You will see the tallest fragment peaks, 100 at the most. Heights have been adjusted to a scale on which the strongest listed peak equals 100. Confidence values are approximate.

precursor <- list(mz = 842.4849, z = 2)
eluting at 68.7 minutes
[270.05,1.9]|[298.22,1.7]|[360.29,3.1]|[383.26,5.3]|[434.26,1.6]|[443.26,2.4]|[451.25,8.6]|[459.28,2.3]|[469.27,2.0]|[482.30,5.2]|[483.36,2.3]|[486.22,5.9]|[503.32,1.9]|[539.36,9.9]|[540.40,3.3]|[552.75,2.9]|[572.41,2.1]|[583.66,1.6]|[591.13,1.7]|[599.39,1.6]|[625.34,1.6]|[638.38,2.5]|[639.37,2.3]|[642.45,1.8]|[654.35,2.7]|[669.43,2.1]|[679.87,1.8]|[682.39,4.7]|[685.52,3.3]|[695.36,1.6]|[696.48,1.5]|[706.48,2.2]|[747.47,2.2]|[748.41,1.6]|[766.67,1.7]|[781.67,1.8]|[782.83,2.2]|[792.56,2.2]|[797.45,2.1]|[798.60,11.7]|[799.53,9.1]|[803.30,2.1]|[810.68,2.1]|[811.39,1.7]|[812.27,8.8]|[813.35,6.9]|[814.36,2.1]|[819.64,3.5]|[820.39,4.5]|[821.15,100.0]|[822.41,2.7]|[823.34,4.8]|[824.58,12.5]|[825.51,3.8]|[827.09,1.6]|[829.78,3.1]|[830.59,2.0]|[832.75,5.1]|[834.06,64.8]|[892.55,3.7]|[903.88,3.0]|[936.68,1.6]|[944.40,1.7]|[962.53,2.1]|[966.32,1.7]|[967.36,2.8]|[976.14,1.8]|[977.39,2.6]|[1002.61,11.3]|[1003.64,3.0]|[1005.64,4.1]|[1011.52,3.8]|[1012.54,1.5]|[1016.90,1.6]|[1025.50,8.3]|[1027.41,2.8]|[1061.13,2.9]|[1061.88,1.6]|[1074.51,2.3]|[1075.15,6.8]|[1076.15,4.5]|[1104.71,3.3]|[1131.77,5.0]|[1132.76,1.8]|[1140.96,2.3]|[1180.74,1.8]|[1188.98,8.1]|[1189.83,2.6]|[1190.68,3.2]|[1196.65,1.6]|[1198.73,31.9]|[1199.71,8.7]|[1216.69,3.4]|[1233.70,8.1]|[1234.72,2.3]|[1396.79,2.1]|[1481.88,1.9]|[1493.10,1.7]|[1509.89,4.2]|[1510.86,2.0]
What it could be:
1. [Carbamyl]-GATGRPVPLLVEYLR, 65%
Precursor neutral mass: 1682.955 Da
Fragment ions:
1198.73: y10
1002.61: y8
1199.71: y10 iso1
451.25: y3
1233.70: b12
486.22: b5
682.39: b7
1509.89: b14
1005.64: b10
892.55: b9
1216.69: b12-NH3
1104.71: b11
1003.64: y8 iso1
654.35: a7
1234.72: b12 iso1
706.48: y12++
1396.79: b13
469.27: b5-NH3
1510.86: b14 iso1

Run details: Derived from Acidithiobacillus caldus. Sample details: strain: DSM 8584; genome: GCF_000175575.2; setting: axenic continuous culture, 38 °C; medium: Mackintosh basal salt medium with 5 mM potassium tetrathionate, pH 2.0. Proteins were cut into peptides with trypsin. Run on LTQ Orbitrap Elite, fragmented with CID. Fragment tolerance: 0.5 m/z.